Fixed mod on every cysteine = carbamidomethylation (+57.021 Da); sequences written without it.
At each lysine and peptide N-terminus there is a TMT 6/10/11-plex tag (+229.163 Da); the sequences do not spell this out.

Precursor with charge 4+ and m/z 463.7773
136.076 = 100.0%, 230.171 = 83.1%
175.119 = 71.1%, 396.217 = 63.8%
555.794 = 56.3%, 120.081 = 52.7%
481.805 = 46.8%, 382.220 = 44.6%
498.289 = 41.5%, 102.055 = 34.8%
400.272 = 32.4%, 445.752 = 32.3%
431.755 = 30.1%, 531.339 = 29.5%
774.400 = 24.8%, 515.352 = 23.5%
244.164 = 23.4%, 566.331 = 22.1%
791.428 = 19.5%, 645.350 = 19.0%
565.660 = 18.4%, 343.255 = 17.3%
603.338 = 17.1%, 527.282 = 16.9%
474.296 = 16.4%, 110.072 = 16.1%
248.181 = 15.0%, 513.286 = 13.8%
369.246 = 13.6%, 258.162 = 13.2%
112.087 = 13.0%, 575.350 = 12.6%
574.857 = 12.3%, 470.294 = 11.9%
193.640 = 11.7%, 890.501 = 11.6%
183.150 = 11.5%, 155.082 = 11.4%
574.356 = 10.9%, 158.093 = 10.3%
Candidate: REFEVYGPIKR (0.99)
Elemental formula: C80[13C]8H140N20[15N]2O21
Monoisotopic mass: 1851.0772 Da
Precursor error: +1.5 ppm
Intensity explained: 71%
From protein: U1 small nuclear ribonucleoprotein 70 kDa (Snrnp70, Q62376)
Position in protein: 121-131
Neutral mass: 1851.080 Da
Residues the ladder does not order: F3-E4, P8-K10
Peaks accounted for:
175.119 → y1
400.272 → y5++
481.805 → y6++
531.339 → y7++
193.640 → b1++
258.162 → b2++
791.428 → b4
396.217 → b4++
890.501 → b5
445.752 → b5++
527.282 → b6++
555.794 → b7++
158.093 → y1-NH3
515.352 → y2-NH3
498.289 → b2-NH3
774.400 → b4-NH3
155.082 → int GP
102.055 → E immonium
112.087 → R-NH3 immonium
120.081 → F immonium
136.076 → Y immonium
230.171 → intact tag

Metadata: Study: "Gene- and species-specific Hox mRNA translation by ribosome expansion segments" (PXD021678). Sample source (organism): Mus musculus. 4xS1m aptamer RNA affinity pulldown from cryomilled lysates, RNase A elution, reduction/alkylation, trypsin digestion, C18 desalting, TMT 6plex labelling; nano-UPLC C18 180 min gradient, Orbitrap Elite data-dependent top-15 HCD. Experimental condition: strain: C3H/10T1/2; material: cell lysate; extract: 4xS1m aptamer RNA pulldown, RNase A eluate. The enzyme used for digestion was trypsin. Instrument: LTQ Orbitrap Elite, HCD.